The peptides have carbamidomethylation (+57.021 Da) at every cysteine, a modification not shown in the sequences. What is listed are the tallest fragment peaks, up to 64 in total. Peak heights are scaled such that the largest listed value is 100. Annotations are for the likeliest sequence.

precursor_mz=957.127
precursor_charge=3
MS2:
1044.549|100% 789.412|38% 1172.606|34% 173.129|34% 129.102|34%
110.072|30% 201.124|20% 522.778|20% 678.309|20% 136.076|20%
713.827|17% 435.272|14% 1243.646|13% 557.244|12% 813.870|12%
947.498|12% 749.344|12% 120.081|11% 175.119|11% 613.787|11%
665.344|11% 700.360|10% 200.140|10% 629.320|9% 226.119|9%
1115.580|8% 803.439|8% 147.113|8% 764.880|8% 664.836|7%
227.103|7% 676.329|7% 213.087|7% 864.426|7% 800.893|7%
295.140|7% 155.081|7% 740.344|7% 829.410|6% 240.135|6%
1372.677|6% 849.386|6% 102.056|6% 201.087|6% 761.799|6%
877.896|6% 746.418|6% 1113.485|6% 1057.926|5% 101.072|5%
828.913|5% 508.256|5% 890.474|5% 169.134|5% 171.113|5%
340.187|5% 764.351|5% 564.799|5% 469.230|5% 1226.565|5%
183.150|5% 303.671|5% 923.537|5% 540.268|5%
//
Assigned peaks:
175.119: y1
435.272: y3
746.418: y6
803.439: y7
890.474: y8
947.498: y9
1044.549: y10
522.778: y10++
1115.580: y11
1172.606: y12
1243.646: y13
1372.677: y14
1113.485: b9
557.244: b9++
1226.565: b10
613.787: b10++
678.309: b11++
713.827: b12++
749.344: b13++
813.870: b14++
849.386: b15++
877.896: b16++
676.329: b6-H3PO4
789.412: b7-H3PO4
508.256: b9-H3PO4++
564.799: b10-H3PO4++
629.320: b11-H3PO4++
664.836: b12-H3PO4++
700.360: b13-H3PO4++
740.344: b13-H2O++
764.880: b14-H3PO4++
828.913: b16-H3PO4++
864.426: b17-H3PO4++
155.081: int. PG
201.087: int. EA
226.119: int. GAP
227.103: int. PE
340.187: int. LPE
469.230: int. PELE
540.268: int. PELEA
101.072: imm(Q)
102.056: imm(E)
110.072: imm(H)
120.081: imm(F)
665.344: b12-H3PO4++ M+1
829.410: b16-H3PO4++ M+1
Best hit: ARHQNS[Phospho]LPELEAAEAGAPGSGPVDLFR
Posterior probability: 0.99
Formula: C120H190N37O43P
Share of listed intensity explained: 75%
Cleavages seen: 15 of 26
Protein's organism: Homo sapiens
Residues the ladder does not order: A1-E9, P22-D24, L25-F26

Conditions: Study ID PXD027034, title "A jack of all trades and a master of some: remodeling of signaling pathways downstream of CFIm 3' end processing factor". Biological source: Homo sapiens. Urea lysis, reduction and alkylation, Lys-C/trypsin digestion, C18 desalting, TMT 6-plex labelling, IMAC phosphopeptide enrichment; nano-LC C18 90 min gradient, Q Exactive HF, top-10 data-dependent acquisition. Conditions of this sample: material: cultured cells (cell line). What were the spectra measured on? Q Exactive HF.